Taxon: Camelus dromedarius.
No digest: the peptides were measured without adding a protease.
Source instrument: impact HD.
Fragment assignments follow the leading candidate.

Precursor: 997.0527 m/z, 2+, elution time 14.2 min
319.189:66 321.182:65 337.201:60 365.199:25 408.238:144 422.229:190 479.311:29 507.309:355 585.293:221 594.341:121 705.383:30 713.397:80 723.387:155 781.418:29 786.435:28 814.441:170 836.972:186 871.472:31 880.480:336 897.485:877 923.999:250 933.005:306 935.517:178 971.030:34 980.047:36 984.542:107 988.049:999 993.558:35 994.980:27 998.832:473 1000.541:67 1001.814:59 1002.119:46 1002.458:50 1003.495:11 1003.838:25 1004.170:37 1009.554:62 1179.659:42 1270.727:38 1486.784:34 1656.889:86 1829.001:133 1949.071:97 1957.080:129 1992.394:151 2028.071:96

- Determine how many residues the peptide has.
  Residue count: 19.

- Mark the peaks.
  321.182 (y3 +SSK) | 422.229 (y4 +T) | 585.293 (y5 +Y) | 713.397 (y6 +K) | 814.441 (y7 +T) | 984.542 (y9 +AV) | 1270.727 (y12 +GTK) | 1486.784 (y14 +SE) | 1656.889 (y16 +AV) | 897.485 (y17++ +H) | 337.201 (b3 +AKH) | 408.238 (b4 +A) | 507.309 (b5 +V) | 594.341 (b6 +S) | 723.387 (b7 +E) | 1009.554 (b10 +GTK) | 1179.659 (b12 +AV) | 786.435 (b15++ +TKY) | 836.972 (b16++ +T) | 880.480 (b17++ +S) | 923.999 (b18++ +S) | 319.189 (b3-H2O) | 705.383 (b7-H2O) | 871.472 (b17-H2O++) | 1829.001 (b18-H2O) | 479.311 (a5) | 988.049 (parent-H2O++)

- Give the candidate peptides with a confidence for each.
  1. AKHAVSEGTKAVTKYTSSK (confidence 0.99)